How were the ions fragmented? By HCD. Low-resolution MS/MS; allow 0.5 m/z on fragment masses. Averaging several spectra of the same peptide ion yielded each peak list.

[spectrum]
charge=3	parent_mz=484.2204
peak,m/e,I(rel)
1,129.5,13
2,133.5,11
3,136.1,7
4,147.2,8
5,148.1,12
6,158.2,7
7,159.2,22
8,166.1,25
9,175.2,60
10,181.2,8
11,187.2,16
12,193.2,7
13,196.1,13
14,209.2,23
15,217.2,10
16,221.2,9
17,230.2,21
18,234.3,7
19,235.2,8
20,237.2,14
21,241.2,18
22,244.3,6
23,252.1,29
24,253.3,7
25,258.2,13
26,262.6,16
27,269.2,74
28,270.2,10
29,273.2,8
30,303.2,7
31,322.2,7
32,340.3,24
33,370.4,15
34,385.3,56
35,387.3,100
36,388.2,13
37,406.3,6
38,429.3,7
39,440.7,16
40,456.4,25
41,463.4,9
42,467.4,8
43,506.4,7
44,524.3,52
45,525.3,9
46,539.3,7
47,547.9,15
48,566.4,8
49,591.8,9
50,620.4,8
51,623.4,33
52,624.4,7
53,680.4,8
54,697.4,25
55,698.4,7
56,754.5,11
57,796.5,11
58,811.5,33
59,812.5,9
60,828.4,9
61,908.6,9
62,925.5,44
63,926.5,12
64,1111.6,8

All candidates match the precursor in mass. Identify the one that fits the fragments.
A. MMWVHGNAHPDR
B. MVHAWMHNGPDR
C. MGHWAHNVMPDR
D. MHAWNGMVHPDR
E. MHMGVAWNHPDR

D.

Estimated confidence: 99%
Annotated peaks: y(3) at 387.3, b(2) at 269.2, y(1) at 175.2, y(4) at 524.3, y(8) at 925.5, y(5) at 623.4, y(7) at 811.5, b(6) at 697.4, b(3) or b(6)-H2O 2+ at 340.3, immonium W at 159.2, a(2) at 241.2, y(11) 3+ at 440.7, y(3) isotope at 388.2, y(8) isotope at 926.5, y(6) at 754.5, y(4) isotope at 525.3, y(10) 2+ at 591.8, y(7) isotope at 812.5, b(7) at 828.4, y(8) 2+ at 463.4, b(6)-NH3 at 680.4, y(2)-NH3 at 273.2, y(9) at 1111.6, b(6) isotope at 698.4, b(3)-H2O at 322.2, y(4)-H2O at 506.4, y(1)-NH3 at 158.2, y(5) isotope at 624.4